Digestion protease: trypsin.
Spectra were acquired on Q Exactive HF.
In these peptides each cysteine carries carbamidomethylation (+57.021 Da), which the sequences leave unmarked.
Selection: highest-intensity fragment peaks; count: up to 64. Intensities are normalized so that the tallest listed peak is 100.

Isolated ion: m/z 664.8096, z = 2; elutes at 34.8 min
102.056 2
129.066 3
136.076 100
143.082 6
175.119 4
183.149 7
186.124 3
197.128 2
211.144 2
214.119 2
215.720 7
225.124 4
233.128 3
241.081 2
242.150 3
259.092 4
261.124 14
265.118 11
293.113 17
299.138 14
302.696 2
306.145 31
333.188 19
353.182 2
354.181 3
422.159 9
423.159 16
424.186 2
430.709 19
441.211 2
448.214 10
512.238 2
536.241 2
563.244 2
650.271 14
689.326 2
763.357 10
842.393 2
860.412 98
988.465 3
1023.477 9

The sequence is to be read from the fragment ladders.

The precursor at m/z 664.8096 with charge 2+ has a neutral mass of 1327.605 Da.

y ions in order from the C-terminus, measured from water plus a proton (19.018):
y1 175.119: +156.101 = R
y3 333.188: +158.069 = tentatively A + S, or G + T, order unknown
y4 448.214: +115.026 = D
y5 563.244: +115.030 = D
y6 650.271: +87.027 = S
y7 763.357: +113.086 = L/I
y8 860.412: +97.055 = P
y9 1023.477: +163.065 = Y
Final y -> MH+: 305.13 = a gap that this step does not resolve

b series | from N-terminus | start H+ (1.007):
b2 143.082: +142.075 = a gap consistent with A + A
b3 306.145: +163.063 = Y

Sequence with mass gaps: (142.075 Da)YYPLSDD(158.069 Da)R. Any L could be I.

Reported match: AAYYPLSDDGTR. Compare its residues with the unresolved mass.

142.075: AA, 142.074 by calculation
158.069: GT, 158.069 by calculation
The whole peptide comes to 1327.604 Da, against 1327.605 measured.

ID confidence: secure, 99%
Assigned peaks:
* 136.076 = imm Y
* 143.082 = b2
* 175.119 = y1
* 183.149 = internal PL-28
* 211.144 = internal PL
* 233.128 = internal YP-28
* 261.124 = internal YP
* 306.145 = b3
* 333.188 = y3
* 424.186 = internal YYP
* 430.709 = y8^2+
* 448.214 = y4
* 512.238 = y9^2+
* 563.244 = y5
* 650.271 = y6
* 763.357 = y7
* 842.393 = y8-18
* 860.412 = y8
* 1023.477 = y9